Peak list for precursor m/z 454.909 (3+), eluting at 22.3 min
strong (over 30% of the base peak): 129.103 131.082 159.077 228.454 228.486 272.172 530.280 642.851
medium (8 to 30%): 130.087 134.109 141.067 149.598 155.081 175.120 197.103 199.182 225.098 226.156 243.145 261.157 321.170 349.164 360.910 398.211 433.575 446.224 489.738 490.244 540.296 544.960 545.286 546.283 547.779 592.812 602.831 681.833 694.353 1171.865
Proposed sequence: SALLSHQDIHNK (99%)
Modified residues: none | Chemical formula: C58H95N19O19 | Monoisotopic mass: 1361.7052 Da | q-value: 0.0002 | From protein: Zinc finger protein with KRAB and SCAN domains 8 (ZKSCAN8, Q15776) | Taxon: Homo sapiens
Marked peaks: 129.103 -> y1-18, 130.087 -> y1-17, 131.082 -> y2^2, 141.067 -> b2-18, 159.077 -> b2, 243.145 -> y2-18, 261.157 -> y2, 398.211 -> y3, 446.224 -> y7^2, 489.738 -> y8^2, 490.244 -> y8^2 13C, 546.283 -> y9^2, 602.831 -> y10^2

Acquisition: The sample under study is from Homo sapiens. Sample conditions: strain: HEK-293T; material: nuclear extract; extract: mNeonGreen-Trap immunoprecipitation. The protease used was trypsin. The mass spectrometer used was Orbitrap Exploris 480, with HCD as the fragmentation method.